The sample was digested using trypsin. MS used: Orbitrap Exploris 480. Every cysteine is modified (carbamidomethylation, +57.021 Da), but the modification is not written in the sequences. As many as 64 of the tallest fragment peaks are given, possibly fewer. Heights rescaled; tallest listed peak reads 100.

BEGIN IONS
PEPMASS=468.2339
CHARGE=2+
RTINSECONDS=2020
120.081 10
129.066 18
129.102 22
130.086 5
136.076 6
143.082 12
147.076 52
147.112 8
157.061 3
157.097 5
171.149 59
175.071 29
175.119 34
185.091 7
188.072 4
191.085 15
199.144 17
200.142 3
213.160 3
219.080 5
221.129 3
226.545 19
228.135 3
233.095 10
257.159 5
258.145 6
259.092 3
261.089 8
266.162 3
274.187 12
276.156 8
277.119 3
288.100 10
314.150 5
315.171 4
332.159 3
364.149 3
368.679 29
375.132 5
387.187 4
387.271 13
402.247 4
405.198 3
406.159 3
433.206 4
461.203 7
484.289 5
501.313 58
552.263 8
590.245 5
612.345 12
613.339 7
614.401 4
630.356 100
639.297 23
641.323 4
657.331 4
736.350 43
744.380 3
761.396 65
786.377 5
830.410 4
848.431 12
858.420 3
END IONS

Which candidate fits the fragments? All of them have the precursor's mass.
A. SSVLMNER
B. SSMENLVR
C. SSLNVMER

Pick B, SSMENLVR. Matched ions (b and y): 4 for A, 8 for B and 4 for C.

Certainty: confident, 99%
Assigned peaks: 630.356 [y5] | 761.396 [y6] | 501.313 [y4] | 147.076 [a2] | 175.119 [y1] | 175.071 [b2] | 191.085 [int SM-CO] | 387.271 [y3] | 274.187 [y2] | 848.431 [y7] | 612.345 [y5-H2O] | 288.100 [b3-H2O] | 233.095 [int ME-CO] | 261.089 [int ME] | 257.159 [y2-NH3] | 375.132 [int MEN] | 219.080 [int SM] | 484.289 [y4-NH3] | 830.410 [y7-H2O] | 157.061 [b2-H2O] | 228.135 [int NL] | 213.160 [int LV]